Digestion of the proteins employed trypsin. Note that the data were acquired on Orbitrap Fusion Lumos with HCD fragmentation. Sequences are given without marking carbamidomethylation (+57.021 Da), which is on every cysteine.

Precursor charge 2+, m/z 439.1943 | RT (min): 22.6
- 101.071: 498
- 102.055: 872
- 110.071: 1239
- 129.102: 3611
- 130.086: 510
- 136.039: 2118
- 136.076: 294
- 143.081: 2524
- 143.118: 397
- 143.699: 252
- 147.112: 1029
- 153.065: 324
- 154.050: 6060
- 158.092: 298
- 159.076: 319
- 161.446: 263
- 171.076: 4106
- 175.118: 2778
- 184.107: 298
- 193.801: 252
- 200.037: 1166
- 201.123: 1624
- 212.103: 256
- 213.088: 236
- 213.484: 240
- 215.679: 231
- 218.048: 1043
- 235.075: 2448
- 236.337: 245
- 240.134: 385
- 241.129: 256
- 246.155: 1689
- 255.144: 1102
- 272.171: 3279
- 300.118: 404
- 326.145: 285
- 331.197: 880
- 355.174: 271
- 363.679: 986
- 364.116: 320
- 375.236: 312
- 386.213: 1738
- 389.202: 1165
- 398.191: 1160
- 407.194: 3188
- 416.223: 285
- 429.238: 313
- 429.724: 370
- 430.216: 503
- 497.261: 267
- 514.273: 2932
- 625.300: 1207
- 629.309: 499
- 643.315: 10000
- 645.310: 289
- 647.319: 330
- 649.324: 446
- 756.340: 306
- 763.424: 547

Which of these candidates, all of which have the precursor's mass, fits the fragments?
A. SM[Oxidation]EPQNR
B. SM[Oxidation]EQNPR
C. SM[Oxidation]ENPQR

SM[Oxidation]EQNPR (B).

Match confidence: near certain
Assigned peaks: imm Q 101.071, imm E 102.055, y1-NH3 158.092, b2-CH4SO 171.076, y1 175.118, b2 235.075, y2-NH3 255.144, y2 272.171, b3-CH4SO 300.118, b3 364.116, y3 386.213, precursor-CH4SO++ 407.194, y4 514.273, y5-H2O 625.300, y5 643.315